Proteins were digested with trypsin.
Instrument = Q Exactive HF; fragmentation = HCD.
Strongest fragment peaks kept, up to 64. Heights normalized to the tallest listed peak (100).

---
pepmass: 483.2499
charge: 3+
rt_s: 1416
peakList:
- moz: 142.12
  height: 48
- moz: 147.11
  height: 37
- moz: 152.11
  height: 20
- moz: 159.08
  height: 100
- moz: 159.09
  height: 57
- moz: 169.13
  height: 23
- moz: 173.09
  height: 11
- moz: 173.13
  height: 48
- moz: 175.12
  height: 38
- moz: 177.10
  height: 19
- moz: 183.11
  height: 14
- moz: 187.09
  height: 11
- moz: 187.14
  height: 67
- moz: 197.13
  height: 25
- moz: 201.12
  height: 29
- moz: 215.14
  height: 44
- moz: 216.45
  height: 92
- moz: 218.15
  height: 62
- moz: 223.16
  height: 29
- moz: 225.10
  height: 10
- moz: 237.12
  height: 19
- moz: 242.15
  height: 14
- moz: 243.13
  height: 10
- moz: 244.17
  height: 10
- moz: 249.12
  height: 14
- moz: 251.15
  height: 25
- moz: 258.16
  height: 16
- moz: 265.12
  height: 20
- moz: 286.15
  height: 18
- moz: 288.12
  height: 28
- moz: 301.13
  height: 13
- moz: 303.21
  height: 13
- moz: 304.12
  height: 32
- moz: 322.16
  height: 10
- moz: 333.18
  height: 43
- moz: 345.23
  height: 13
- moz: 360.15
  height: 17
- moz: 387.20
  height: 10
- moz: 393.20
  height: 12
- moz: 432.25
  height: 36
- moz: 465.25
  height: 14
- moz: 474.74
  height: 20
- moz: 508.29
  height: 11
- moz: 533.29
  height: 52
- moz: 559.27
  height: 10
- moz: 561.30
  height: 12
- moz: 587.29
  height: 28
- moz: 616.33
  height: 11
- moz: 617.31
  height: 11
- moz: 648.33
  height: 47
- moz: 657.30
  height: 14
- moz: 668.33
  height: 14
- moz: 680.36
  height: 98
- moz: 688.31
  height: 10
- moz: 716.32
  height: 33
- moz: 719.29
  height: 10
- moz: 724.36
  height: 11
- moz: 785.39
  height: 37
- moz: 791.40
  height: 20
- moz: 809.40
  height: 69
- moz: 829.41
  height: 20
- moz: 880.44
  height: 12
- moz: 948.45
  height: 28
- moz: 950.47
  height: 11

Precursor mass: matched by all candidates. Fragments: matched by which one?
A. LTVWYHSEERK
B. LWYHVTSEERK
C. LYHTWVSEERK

(A)
b and y ions matched in the spectrum: 11 for A, 5 for B and 5 for C.

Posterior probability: 0.99
Assignments: 147.11 (y1), 159.09 (immonium W), 187.14 (a2), 197.13 (b2-H2O), 215.14 (b2), 303.21 (y2), 387.20 (int TVW), 393.20 (y6^2+), 432.25 (y3), 474.74 (y7^2+), 559.27 (y8-NH3^2+), 561.30 (y4), 617.31 (y9^2+), 648.33 (y5), 785.39 (y6), 948.45 (y7)
Probably co-isolated: SAEFTVDAK/2 at m/z 484.24, with 159.08 (b2), 218.15 (y2), 288.12 (b3), 333.18 (y3), 533.29 (y5), 680.36 (y6), 809.40 (y7)